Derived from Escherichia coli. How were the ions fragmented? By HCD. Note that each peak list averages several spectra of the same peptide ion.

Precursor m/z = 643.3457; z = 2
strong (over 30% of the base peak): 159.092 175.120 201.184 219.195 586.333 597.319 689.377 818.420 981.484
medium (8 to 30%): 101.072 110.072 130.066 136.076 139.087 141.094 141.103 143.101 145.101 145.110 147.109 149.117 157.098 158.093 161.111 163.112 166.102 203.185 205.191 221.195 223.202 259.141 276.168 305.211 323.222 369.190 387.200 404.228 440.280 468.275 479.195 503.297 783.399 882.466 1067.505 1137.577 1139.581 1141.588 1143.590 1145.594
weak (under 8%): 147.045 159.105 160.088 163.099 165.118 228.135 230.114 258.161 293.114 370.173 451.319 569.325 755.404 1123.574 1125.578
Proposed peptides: {"[+304.2054]-YEWVQTR": "very high"}
Modified residues: an iTRAQ 8-plex tag on the N-terminus | Intensity explained: 39%
Labelled peaks:
101.07: imm(Q)
136.08: imm(Y)
158.09: y1-NH3
159.09: imm(W)
175.12: y1
258.16: y2-H2O
259.14: y2-NH3
276.17: y2
305.21: tag ion
387.20: y3-NH3
404.23: y3
440.28: a1
468.28: b1
503.30: y4
569.33: a2
597.32: b2
689.38: y5
755.40: a3
783.40: b3
818.42: y6
882.47: b4